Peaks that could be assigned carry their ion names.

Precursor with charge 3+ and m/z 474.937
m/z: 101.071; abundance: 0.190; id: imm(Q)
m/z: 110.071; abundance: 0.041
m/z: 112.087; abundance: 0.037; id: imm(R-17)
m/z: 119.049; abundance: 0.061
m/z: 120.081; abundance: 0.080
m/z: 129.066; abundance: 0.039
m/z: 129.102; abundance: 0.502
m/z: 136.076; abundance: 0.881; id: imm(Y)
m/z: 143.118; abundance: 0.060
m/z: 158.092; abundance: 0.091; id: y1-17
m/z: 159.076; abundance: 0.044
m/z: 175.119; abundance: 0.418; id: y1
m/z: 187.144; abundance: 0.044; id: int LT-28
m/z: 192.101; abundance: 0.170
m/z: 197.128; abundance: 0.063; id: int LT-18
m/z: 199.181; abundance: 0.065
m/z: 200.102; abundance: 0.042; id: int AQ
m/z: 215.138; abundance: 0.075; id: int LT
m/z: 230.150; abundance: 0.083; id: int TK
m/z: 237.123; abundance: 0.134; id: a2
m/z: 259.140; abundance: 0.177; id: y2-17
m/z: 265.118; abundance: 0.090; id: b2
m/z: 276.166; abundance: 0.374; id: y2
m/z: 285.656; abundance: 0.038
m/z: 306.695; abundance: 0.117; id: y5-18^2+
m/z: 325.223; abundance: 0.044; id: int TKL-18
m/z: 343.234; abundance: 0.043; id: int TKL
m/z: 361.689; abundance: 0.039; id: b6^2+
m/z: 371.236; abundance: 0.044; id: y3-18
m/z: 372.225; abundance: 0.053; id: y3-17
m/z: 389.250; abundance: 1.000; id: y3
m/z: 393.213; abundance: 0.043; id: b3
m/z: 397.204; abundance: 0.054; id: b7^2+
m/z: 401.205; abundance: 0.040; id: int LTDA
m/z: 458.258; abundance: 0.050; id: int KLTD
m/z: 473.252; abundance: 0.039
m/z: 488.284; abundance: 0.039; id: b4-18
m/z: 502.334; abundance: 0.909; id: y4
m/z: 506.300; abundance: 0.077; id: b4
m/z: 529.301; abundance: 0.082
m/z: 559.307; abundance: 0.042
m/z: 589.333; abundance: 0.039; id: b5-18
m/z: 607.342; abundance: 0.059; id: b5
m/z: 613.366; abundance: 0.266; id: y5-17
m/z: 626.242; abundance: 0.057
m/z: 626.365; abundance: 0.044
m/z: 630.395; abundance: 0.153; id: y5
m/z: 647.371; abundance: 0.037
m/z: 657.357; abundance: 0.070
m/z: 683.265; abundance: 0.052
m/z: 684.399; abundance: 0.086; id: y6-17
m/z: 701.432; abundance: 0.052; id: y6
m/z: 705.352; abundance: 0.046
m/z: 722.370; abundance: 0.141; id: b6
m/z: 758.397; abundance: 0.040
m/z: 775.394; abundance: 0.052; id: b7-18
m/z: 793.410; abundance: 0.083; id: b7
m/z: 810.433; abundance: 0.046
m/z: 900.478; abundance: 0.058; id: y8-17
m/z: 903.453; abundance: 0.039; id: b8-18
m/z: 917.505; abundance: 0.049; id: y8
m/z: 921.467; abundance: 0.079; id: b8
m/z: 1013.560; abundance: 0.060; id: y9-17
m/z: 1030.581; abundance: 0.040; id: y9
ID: YTKLTDAQILTR
Confidence: 99%
Bond coverage: 10 of 11

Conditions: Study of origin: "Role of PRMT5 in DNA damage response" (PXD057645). This sample is of Homo sapiens origin. Protease: trypsin. Instrument: Orbitrap Exploris 240 (fragmentation by HCD).